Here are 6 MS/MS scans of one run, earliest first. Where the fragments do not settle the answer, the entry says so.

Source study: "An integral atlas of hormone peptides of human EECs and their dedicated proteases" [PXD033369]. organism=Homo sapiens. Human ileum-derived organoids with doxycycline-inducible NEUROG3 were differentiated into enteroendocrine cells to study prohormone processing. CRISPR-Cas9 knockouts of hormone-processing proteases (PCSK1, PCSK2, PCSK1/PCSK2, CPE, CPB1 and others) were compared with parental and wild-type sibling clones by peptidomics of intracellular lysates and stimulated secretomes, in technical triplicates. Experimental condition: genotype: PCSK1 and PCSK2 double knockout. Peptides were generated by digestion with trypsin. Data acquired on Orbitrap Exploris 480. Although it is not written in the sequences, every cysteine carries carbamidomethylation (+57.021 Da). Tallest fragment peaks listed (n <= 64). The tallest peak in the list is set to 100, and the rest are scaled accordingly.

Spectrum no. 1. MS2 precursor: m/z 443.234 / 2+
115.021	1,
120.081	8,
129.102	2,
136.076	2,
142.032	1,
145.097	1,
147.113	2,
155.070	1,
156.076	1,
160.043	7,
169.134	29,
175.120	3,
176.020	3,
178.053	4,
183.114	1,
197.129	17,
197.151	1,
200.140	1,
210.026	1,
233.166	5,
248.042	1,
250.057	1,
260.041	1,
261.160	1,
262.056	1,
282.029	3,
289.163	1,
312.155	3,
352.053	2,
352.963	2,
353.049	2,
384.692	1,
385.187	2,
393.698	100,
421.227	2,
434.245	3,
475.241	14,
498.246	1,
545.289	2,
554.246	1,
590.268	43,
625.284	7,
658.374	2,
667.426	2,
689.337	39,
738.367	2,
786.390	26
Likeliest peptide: VPVDWNR
Certainty: firm, 99%
Next best: -
What each peak is:
175.120 → y1
289.163 → y2
475.241 → y3
590.268 → y4
689.337 → y5
786.390 → y6
393.698 → y6^2
197.129 → b2
384.692 → y6-H2O^2
385.187 → y6-NH3^2
169.134 → a2
312.155 → internal PVD

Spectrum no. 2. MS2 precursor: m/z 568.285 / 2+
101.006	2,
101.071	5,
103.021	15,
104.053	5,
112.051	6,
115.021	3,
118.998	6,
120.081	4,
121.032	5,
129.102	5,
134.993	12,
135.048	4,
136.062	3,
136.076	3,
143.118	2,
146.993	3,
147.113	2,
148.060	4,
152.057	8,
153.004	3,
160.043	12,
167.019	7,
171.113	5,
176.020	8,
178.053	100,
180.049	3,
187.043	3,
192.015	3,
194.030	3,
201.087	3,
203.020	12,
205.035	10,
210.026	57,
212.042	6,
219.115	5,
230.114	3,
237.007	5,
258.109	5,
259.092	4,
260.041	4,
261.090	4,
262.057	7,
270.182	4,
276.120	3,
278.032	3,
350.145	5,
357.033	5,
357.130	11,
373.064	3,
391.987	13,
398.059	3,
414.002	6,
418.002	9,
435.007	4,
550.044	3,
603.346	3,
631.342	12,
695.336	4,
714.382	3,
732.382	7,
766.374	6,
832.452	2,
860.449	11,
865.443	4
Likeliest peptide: MMRLVTQQE
Certainty: good, 90%
Next best: -
What each peak is:
148.060 → y1
276.120 → y2
631.342 → b5
860.449 → b7
258.109 → y2-H2O
259.092 → y2-NH3
714.382 → b6-H2O
603.346 → a5
832.452 → a7
101.071 → Imm-Q
104.053 → Imm-M

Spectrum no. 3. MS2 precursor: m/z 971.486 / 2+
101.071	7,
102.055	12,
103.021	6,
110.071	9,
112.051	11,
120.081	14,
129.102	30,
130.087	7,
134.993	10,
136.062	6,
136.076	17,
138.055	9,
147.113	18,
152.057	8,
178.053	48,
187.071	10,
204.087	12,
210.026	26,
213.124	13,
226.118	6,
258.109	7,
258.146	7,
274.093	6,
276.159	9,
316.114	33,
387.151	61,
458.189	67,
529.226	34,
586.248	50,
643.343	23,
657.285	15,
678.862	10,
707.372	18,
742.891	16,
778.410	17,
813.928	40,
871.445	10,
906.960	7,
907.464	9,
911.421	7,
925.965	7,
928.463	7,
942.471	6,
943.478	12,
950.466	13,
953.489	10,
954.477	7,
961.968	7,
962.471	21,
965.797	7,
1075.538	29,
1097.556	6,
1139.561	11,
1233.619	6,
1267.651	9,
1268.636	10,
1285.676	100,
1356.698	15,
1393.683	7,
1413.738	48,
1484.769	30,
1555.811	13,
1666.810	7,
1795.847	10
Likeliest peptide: [Acetyl]-SADAAAGAPLPRLCCLEK
Certainty: firm, 99%
Next best: -
What each peak is:
147.113 → y1
276.159 → y2
1075.538 → y8
1285.676 → y10
643.343 → y10^2
678.862 → y11^2
1413.738 → y12
707.372 → y12^2
1484.769 → y13
742.891 → y13^2
1555.811 → y14
778.410 → y14^2
813.928 → y15^2
871.445 → y16^2
906.960 → y17^2
316.114 → b3
387.151 → b4
458.189 → b5
529.226 → b6
586.248 → b7
657.285 → b8
1393.683 → b14
1666.810 → b16
1795.847 → b17
129.102 → y1-H2O
130.087 → y1-NH3
258.146 → y2-H2O
102.055 → a1
962.471 → precursor-H2O^2
187.071 → internal AD
226.118 → internal GAP
258.109 → internal ADA
907.464 → y17^2 isotope

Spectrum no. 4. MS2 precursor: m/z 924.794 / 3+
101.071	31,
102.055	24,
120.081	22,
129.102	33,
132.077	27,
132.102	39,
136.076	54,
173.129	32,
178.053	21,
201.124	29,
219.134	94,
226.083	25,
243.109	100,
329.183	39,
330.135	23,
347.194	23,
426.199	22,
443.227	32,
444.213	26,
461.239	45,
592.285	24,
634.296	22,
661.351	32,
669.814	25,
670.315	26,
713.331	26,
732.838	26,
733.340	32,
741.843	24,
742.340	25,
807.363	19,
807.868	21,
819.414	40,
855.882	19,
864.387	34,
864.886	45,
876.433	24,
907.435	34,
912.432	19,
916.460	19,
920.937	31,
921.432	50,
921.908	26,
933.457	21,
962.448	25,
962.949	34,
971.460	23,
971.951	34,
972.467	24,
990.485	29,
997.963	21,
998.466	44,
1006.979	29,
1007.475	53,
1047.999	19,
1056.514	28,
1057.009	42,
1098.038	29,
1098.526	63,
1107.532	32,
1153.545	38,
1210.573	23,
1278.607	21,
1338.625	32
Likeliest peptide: no peptide assigned

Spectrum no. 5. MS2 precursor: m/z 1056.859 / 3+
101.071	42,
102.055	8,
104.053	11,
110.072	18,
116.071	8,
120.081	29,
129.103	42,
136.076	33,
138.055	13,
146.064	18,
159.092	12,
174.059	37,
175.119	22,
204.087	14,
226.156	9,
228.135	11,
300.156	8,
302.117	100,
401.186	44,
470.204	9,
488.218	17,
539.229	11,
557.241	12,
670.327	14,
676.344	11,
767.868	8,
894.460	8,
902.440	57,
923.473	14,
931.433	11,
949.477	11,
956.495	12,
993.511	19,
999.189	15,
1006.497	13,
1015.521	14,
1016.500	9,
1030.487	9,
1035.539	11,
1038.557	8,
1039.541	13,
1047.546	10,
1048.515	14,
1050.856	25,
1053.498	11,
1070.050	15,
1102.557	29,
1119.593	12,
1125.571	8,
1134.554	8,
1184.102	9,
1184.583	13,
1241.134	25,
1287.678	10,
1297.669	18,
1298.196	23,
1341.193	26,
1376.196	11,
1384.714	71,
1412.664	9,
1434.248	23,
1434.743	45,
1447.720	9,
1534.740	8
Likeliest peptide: [Acetyl]-MQVSSLNEVKIYSLSCGKSLPEWLSDR
Certainty: firm, 99%
Next best: -
What each peak is:
175.119 → y1
676.344 → y5
902.440 → y7
1015.521 → y8
1102.557 → y9
1287.678 → y11
1447.720 → y12
1534.740 → y13
767.868 → y13^2
949.477 → y16^2
1070.050 → y18^2
1119.593 → y19^2
1184.102 → y20^2
1241.134 → y21^2
1297.669 → y22^2
1341.193 → y23^2
1384.714 → y24^2
923.473 → y24^3
1434.248 → y25^2
956.495 → y25^3
174.059 → b1
302.117 → b2
401.186 → b3
488.218 → b4
931.433 → b8
1030.487 → b9
1434.743 → b12
1376.196 → y24-NH3^2
470.204 → b4-H2O
557.241 → b5-H2O
670.327 → b6-H2O
1125.571 → b20-NH3^2
146.064 → a1
1050.856 → precursor-H2O^3
228.135 → internal QV
101.071 → Imm-Q
102.055 → Imm-E
104.053 → Imm-M
136.076 → Imm-Y
159.092 → Imm-W

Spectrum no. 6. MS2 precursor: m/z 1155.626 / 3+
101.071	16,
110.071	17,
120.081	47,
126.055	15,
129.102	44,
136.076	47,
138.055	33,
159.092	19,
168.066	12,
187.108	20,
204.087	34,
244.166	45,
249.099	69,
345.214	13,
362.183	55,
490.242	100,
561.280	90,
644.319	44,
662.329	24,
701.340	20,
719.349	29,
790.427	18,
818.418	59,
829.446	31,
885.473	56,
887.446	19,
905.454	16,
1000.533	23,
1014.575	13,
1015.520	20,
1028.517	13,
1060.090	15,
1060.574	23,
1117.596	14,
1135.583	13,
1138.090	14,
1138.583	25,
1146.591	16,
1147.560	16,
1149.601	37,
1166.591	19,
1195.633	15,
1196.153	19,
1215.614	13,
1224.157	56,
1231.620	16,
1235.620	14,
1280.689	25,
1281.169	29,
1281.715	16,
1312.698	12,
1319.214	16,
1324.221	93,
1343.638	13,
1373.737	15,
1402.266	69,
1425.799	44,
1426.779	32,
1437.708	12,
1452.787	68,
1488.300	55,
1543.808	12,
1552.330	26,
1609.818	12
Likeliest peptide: [Gln->pyro-Glu]-QHLQATGVSLGGVDLTVRVLTTGYWPTQSATPK
Certainty: firm, 99%
Next best: -
What each peak is:
244.166 → y2
345.214 → y3
829.446 → y8
1015.520 → y9
1235.620 → y11
1437.708 → y13
1060.090 → y19^2
1117.596 → y20^2
1195.633 → y22^2
1224.157 → y23^2
1280.689 → y24^2
1324.221 → y25^2
1373.737 → y26^2
1402.266 → y27^2
1452.787 → y28^2
1488.300 → y29^2
1552.330 → y30^2
249.099 → b2
362.183 → b3
490.242 → b4
561.280 → b5
662.329 → b6
719.349 → b7
818.418 → b8
905.454 → b9
1014.575 → b20^2
129.102 → y1-H2O
1543.808 → y30-NH3^2
644.319 → b6-H2O
701.340 → b7-H2O
887.446 → b9-H2O
1000.533 → b10-H2O
790.427 → a8
1149.601 → precursor-H2O^3
187.108 → internal VS
101.071 → Imm-Q
110.071 → Imm-H
136.076 → Imm-Y
159.092 → Imm-W